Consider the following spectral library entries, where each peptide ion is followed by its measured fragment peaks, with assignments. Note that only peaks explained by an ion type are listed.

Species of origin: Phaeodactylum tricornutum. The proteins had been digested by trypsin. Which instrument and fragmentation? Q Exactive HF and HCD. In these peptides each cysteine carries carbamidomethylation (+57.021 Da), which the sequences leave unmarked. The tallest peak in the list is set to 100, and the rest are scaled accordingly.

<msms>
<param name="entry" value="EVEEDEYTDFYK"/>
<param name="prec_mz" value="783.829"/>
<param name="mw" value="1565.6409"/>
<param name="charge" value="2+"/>
<peak_mz>102.055 120.081 129.102 130.086 136.076 147.112 201.123 211.108 217.082 229.118 245.076 310.175 457.243 572.271 673.319 836.383 1080.446</peak_mz>
<I>20 25 24 12 100 27 72 18 7 13 13 19 14 12 17 12 6</I>
<ion>"a1" "F immonium" "y1-H2O" "y1-NH3" "Y immonium" "y1" "a2" "b2-H2O" "int. TD" "b2" "int. ED" "y2" "y3" "y4" "y5" "y6" "y8"</ion>
</msms>
Probability: 99%

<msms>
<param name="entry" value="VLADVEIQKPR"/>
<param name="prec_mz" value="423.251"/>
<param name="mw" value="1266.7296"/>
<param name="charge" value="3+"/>
<peak_mz>157.133 159.076 175.119 185.129 185.165 187.072 187.108 201.123 213.160 215.103 229.117 272.172 286.139 300.157 400.267 435.266 528.327 641.409 770.452 869.521 984.546</peak_mz>
<I>35 13 38 19 100 17 42 47 21 15 27 44 21 18 28 16 69 80 80 25 19</I>
<ion>"int. LA-CO" "int. AD-CO" "y1" "int. LA" "a2" "int. AD" "int. DV-CO" "int. VE-CO" "b2" "int. DV" "int. VE" "y2" "int. ADV" "int. LAD" "y3" "y7++" "y4" "y5" "y6" "y7" "y8"</ion>
</msms>
Probability: 99%

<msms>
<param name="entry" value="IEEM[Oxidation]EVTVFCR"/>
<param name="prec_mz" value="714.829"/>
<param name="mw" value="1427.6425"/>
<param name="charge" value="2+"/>
<peak_mz>120.081 175.119 215.139 243.135 259.075 277.086 335.147 372.177 465.192 482.216 581.281 682.334 781.401 910.441 993.477 1122.521</peak_mz>
<I>11 16 63 42 35 14 14 9 9 48 14 100 51 43 17 37</I>
<ion>"F immonium" "y1" "a2" "b2" "int. EM[Oxidation]-H2O" "int. EM[Oxidation]" "y2" "b3" "y3-NH3" "y3" "y4" "y5" "y6" "y7" "y8-CH4SO" "y9-CH4SO"</ion>
</msms>
Probability: 99%